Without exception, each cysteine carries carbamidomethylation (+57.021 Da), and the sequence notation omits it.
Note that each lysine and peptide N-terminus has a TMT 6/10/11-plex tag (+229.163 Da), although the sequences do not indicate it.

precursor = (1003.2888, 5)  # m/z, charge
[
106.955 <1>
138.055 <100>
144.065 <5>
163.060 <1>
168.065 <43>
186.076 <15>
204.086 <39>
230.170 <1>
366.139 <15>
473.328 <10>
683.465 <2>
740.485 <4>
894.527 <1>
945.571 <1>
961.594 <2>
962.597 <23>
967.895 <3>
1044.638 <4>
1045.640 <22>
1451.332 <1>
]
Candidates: no reliable match

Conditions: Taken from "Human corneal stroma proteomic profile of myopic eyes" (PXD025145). Organism of origin: Homo sapiens. Sample details: run type: fraction series; material: corneal stroma tissue (surgical lenticule); clinical group: myopia; tmt channels: low myopia (3 pools) and high myopia (3 pools); fraction: fraction 14. The peptides result from digestion with trypsin. MS2 spectra: HCD, acquired on Q Exactive.